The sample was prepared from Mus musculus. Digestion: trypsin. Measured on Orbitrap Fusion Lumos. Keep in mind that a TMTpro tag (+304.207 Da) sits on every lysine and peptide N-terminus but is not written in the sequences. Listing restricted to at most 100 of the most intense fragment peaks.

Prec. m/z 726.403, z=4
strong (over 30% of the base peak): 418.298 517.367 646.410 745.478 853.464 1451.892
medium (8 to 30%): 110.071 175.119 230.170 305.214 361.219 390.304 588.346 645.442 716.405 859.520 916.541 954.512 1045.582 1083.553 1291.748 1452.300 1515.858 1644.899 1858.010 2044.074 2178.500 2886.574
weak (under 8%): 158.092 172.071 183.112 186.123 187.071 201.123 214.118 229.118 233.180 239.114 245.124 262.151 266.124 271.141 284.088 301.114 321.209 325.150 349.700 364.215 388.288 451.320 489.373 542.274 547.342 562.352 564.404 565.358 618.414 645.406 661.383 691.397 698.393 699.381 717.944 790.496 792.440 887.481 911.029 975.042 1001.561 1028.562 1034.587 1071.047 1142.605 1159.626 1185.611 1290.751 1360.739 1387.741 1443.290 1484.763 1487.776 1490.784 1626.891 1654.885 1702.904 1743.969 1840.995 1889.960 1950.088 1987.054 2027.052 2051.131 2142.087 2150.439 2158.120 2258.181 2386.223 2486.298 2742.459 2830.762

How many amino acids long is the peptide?
Length: 20 residues.

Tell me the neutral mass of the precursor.
Computed: 2901.583 Da. Method: (m/z − 1.00728) × 4.

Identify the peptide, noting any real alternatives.
LVEVNGENVEKETHQQVVSR, 0.99

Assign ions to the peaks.
imm(H) 110.071
y1-NH3 158.092
int(NG) 172.071
y1 175.119
int(VN-CO) 186.123
int(GE) 187.071
int(VE-CO) 201.123
int(VN) 214.118
int(VE) 229.118
int(TH) 239.114
y2-NH3 245.124
y2 262.151
int(HQ) 266.124
int(VNG) 271.141
int(NGE) 301.114
cleaved tag 305.214
y6-H2O(2+) 349.700
y3 361.219
a1 390.304
b1 418.298
a2 489.373
b2 517.367
int(EK) 562.352
y5 588.346
a3 618.414
b3 646.410
int(EKE) 691.397
y6-H2O 698.393
y6-NH3 699.381
y6 716.405
b4 745.478
int(EKET) 792.440
y7 853.464
b5 859.520
b6 916.541
y8 954.512
b12(2+) 975.042
b7-NH3 1028.562
b7 1045.582
y16-NH3(2+) 1071.047
y9 1083.553
b8-NH3 1142.605
b8 1159.626
b10 1387.741
y10 1515.858
y11-H2O 1626.891
y11 1644.899
y12 1743.969
y13-NH3 1840.995
y13 1858.010
y14 1987.054
y15-NH3 2027.052
y15 2044.074
y16 2158.120
y18 2386.223

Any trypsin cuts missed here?
The missed-cleavage count is 1, with no cut after K11.

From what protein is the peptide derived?
Na(+)/H(+) exchange regulatory cofactor NHE-RF1 (Nherf1, P70441), residues 59 to 78; it is shared, with other genes numbering 1.

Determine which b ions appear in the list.
b1, b2, b3, b4, b5, b6, b7, b8, b10 and b12.

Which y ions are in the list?
y1, y2, y3, y5, y6, y7, y8, y9, y10, y11, y12, y13, y14, y15, y16 and y18.